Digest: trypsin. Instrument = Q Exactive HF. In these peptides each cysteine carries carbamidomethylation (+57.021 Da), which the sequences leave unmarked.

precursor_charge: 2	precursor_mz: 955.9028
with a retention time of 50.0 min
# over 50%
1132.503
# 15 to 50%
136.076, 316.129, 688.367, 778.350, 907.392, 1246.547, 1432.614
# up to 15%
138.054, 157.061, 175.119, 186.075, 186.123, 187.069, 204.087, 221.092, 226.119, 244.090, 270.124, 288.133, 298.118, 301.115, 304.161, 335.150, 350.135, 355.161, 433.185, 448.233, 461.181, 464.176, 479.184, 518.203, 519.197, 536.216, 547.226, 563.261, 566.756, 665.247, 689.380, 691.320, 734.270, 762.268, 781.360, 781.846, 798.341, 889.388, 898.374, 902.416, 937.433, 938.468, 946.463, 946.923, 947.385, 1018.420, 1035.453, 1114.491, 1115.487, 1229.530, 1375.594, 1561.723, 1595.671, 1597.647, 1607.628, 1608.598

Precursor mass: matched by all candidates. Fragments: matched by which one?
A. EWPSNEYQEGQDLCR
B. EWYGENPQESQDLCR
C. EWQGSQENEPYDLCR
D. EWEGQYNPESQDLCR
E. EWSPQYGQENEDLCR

B = EWYGENPQESQDLCR. How many b and y ions match? 8 for A, 17 for B, 7 for C, 10 for D and 7 for E.

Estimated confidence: 99%
Fragment assignments:
| m/z | ion |
|---|---|
| 1132.50 | y9 |
| 778.35 | y6 |
| 1246.55 | y10 |
| 1432.61 | y12 |
| 136.08 | immonium Y |
| 907.39 | y7 |
| 316.13 | b2 |
| 298.12 | b2-H2O |
| 566.76 | y9++ |
| 448.23 | y3 |
| 288.13 | a2 |
| 1595.67 | y13 |
| 350.14 | int. YGE |
| 175.12 | y1 |
| 461.18 | b3-H2O |
| 464.18 | int. YGEN |
| 563.26 | y4 |
| 518.20 | b4-H2O |
| 335.15 | y2 |
| 1375.59 | y11 |
| 691.32 | y5 |
| 1035.45 | y8 |
| 947.39 | parent-NH3++ |
| 301.12 | int. GEN |
| 1115.49 | y9-NH3 |
| 1114.49 | y9-H2O |
| 221.09 | int. YG |
| 226.12 | int. PQ |
| 355.16 | int. PQE |
| 1229.53 | y10-NH3 |
| 798.34 | y13++ |
| 536.22 | b4 |
| 889.39 | y7-H2O |
| 1018.42 | y8-NH3 |
| 762.27 | b6-NH3 |
| 187.07 | int. GE |